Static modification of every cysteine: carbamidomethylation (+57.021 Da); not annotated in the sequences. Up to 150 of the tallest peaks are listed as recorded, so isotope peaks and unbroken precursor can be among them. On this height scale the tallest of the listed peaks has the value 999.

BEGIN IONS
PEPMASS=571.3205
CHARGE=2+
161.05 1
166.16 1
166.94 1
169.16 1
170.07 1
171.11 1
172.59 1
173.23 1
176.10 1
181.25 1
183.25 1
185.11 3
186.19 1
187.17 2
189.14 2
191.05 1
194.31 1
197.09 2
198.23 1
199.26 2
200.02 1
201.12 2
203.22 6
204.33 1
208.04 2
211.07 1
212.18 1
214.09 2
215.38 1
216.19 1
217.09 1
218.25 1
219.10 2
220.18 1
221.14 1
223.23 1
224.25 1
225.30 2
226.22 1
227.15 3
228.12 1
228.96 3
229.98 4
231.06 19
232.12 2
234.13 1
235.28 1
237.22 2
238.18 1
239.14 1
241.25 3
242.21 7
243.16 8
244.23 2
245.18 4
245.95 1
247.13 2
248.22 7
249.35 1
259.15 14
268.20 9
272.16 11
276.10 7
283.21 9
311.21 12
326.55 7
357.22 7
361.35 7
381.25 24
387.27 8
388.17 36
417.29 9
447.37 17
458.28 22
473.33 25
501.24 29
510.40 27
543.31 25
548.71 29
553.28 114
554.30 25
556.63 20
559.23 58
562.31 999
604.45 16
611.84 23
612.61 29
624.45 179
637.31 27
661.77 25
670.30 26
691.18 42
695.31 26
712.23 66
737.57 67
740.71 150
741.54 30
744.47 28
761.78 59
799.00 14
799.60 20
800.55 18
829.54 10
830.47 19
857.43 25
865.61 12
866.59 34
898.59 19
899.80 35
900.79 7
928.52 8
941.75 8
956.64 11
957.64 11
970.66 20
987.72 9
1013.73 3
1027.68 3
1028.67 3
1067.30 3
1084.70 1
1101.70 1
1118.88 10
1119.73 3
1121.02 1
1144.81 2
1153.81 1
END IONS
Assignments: y3 +LLK(+8.01) 381.25; y4 +E 510.40; y5 +N 624.45; y6 +I 737.57; y7 +E 866.59; b3-NH3 388.17; b4-NH3 501.24; b6-NH3 744.47; b7-NH3 857.43; precursor-H2O^2+ 562.31
Leading candidate: QFEINELLK(+8.01) 99%
PTMs: a heavy SILAC label on K9 | Elemental formula: C46[13C]6H84N10[15N]2O16 | Calculated mass: 1140.6270 Da | Cleavages seen: 5 of 8 | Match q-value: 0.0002 | Protein match: Small ribosomal subunit biogenesis GTPase RsgA (rsgA, P67681) | Protein's organism: Staphylococcus aureus | Order not shown by the fragments: Q1-F2, L7-K9

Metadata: The sample was obtained from Staphylococcus aureus subsp. aureus str. Newman. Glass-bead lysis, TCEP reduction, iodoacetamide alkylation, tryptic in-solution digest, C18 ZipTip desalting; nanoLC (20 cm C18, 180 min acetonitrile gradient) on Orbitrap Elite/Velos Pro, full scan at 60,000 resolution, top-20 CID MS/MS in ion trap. Conditions of this sample: strain: Newman; material: cells; medium: chemically defined medium without methionine; treatment: methionine addition after methionine deprivation; dose: 10 mM methionine. Digestion was done with trypsin. Fragment tolerance: 0.5 m/z.